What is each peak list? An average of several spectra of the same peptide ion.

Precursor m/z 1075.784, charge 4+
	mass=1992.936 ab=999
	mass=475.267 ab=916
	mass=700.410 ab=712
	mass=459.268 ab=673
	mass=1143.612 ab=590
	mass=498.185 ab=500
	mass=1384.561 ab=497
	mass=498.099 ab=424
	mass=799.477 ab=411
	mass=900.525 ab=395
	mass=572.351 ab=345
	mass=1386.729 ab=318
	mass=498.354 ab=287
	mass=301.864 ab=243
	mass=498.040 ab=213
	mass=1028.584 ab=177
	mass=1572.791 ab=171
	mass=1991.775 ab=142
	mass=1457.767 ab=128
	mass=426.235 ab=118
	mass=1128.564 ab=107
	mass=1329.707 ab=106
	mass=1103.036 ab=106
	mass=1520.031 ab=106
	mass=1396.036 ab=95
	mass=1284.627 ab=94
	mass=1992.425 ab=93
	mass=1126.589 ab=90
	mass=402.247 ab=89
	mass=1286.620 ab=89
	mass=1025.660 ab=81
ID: AAALADTTTVN(deam)GGTVHFKGEVVN(deam)AAC(cam)AVDAGSVDQTVQLGQVR (prob. 0.90)
Molecular formula: C181H295N53O66S
Calculated monoisotopic mass: 4299.1077 Da
Bonds covered: 13 of 42
Stretches of unproven order: A1-N23, A24-V28, S32-V33, Q41-R43
Annotated peaks: 402.247 y3, 459.268 y4, 572.351 y5, 700.410 y6, 799.477 y7, 900.525 y8, 1028.584 y9, 1126.589 y10-NH3, 1128.564 b23 2+, 1143.612 y10, 1329.707 y12, 1386.729 y13, 1457.767 y14, 1572.791 y15

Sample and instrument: In terms of species, the sample is from Escherichia coli. MS2 fragmentation method: HCD.